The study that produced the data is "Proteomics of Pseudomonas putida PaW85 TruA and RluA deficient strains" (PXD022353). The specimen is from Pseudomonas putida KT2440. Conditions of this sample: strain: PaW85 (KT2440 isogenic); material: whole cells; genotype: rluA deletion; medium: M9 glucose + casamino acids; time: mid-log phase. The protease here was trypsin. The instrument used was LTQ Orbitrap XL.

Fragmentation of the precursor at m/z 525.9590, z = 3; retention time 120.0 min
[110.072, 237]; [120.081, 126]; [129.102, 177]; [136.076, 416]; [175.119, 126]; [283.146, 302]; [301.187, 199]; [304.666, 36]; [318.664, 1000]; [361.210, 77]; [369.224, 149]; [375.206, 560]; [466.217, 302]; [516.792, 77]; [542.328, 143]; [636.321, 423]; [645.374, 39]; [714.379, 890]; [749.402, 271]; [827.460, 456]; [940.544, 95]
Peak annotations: 318.66 (b6++), 714.38 (y7), 375.21 (b7++), 827.46 (y8), 636.32 (b6), 283.15 (b5++), 466.22 (b4), 749.40 (b7), 110.07 (immonium H), 301.19 (y3), 129.10 (y1-H2O), 542.33 (y5), 940.54 (y9)
Best match: N(+0.98)GRHVALLGDLQGPK
Match confidence: good, 90%
Mods: deamidation on N1 | Cleavages seen: 7 of 14 | Protein match: Pyruvate kinase (pykA, Q88N54) | Location: 59-73 | Protein's organism: Pseudomonas putida | Precursor neutral mass: 1574.855 Da | Residues whose order the peaks leave open: N1-H4, G9-D10, L11-Q12, G13-K15